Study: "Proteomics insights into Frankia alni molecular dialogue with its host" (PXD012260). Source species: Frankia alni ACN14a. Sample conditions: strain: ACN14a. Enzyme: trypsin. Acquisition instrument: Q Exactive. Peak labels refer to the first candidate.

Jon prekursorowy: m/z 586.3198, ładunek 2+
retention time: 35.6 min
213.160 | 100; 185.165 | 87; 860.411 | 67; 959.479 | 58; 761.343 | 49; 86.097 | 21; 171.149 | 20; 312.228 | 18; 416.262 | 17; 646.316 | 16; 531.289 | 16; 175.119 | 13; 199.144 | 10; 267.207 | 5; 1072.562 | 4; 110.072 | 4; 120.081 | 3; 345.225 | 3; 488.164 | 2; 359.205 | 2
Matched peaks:
175.119  y1
345.225  y3
416.262  y4
531.289  y5
646.316  y6
761.343  y7
860.411  y8
959.479  y9
1072.562  y10
213.160  b2
312.228  b3
185.165  a2
171.149  internal-VV-CO
199.144  internal-VV
86.097  immonium L/I
Leading candidate: VLVVDDDAAVR, probability 0.99
Mods: none
Bonds covered: 9 of 10
Measured neutral mass: 1170.625 Da